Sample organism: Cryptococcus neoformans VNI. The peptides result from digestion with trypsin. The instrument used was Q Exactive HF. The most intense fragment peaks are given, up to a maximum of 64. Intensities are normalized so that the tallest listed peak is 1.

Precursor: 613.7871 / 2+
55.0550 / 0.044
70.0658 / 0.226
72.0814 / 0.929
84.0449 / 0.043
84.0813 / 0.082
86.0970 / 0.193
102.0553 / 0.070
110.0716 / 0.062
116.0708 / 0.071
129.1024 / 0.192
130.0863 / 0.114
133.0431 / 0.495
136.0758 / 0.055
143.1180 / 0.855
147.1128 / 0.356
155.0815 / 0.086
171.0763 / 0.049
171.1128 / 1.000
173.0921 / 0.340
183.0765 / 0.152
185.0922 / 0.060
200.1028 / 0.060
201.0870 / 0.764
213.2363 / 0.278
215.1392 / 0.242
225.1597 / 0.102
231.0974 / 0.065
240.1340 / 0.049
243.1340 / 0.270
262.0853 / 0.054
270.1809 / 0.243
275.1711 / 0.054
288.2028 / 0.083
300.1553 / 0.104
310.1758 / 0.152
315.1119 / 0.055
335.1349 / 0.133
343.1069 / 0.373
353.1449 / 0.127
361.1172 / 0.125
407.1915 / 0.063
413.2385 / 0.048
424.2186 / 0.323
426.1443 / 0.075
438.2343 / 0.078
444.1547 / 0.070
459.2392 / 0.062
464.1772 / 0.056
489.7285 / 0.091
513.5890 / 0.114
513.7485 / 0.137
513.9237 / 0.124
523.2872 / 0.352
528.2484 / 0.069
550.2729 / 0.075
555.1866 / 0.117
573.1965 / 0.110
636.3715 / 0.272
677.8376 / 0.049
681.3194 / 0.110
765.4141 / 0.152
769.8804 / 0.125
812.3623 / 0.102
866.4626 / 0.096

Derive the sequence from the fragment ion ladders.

The neutral mass of the precursor (m/z 613.7871, 2+) is 1225.560 Da.

y ions: C-terminus first, starting mass water plus a proton (19.018):
y1 147.1128: +128.0950 = K
y2 310.1758: +163.0630 = Y
y3 424.2186: +114.0428 = N
y4 523.2872: +99.0686 = V
y5 636.3715: +113.0843 = L/I
y6 765.4141: +129.0426 = E
y7 866.4626: +101.0485 = T
Gap from the last y ion to MH+: 360.10 = a gap of unknown composition

Beginning at a proton (1.007), read the b ions from the N-terminus:
b2 201.0870: +200.0797 = a gap (could be A + E, in either order)
b3 361.1172: +160.0302 = C(+57.02)

What the steps support is (200.0797 Da)C(cam)TELVNYK; they leave the rest open. L = Leu or Ile.

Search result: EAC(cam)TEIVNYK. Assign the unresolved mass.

The gap of 200.0797 is EA, calculated 200.080.
The whole peptide comes to 1225.565 Da, against 1225.560 measured.

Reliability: 99%
Marked peaks: 72.08 [immonium V]; 84.04 [immonium E-H2O]; 84.08 [immonium K-NH3]; 86.10 [immonium L/I]; 102.06 [a(1)+]; 129.10 [y(1)-H2O+]; 130.09 [y(1)-NH3+]; 133.04 [immonium C(cam)]; 136.08 [immonium Y]; 147.11 [y(1)+]; 173.09 [a(2)+]; 183.08 [b(2)-H2O+]; 201.09 [b(2)+]; 215.14 [internal-EI-CO]; 231.10 [internal-TE]; 243.13 [internal-EI]; 262.09 [internal-C(cam)T]; 310.18 [y(2)+]; 343.11 [b(3)-H2O+]; 361.12 [b(3)+]; 407.19 [y(3)-NH3+]; 424.22 [y(3)+]; 444.15 [b(4)-H2O+]; 513.75 [y(8)++]; 523.29 [y(4)+]; 573.20 [b(5)-H2O+]; 636.37 [y(5)+]; 765.41 [y(6)+]; 866.46 [y(7)+]